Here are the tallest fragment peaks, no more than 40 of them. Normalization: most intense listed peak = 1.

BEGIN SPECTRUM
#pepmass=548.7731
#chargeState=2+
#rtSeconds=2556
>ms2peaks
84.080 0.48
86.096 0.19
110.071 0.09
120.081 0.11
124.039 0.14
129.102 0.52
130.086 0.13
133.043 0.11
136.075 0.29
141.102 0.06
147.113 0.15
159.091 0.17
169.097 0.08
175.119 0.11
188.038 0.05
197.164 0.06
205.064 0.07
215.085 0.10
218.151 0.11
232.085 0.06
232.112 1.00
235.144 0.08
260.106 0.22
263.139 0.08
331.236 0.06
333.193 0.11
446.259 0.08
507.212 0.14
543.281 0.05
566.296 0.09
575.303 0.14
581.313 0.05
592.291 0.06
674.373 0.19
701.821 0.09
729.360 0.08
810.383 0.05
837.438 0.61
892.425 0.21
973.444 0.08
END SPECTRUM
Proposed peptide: C[Carbamidomethyl]VYVEDIAK
Reliability: 99%
Modified residues: carbamidomethylation on C1
Chemical formula: C48H77N11O16S
Explained intensity: 70%
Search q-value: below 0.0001
Protein: RanBP2-type domain-containing protein (TGME49_238510, A0A125YMD4)
Species: Toxoplasma gondii
Neutral mass: 1095.532 Da
Order not shown by the fragments: C1-V2
Assignments:
- immonium K-NH3, 84.08
- immonium L/I, 86.10
- y1-H2O, 129.10
- y1-NH3, 130.09
- a1, 133.04
- immonium Y, 136.08
- y1, 147.11
- y2, 218.15
- a2, 232.11
- internal-VY-CO, 235.14
- b2, 260.11
- internal-VY, 263.14
- y3, 331.24
- y4, 446.26
- internal-YVED, 507.21
- y5, 575.30
- y6, 674.37
- y7, 837.44

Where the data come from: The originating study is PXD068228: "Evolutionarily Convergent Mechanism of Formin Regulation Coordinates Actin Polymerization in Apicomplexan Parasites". The sample was sourced from Toxoplasma gondii ME49. Recorded for this sample: strain: ME49; extract: in-gel tryptic digest. Proteolytic enzyme: trypsin. Analysis was carried out on Orbitrap Eclipse.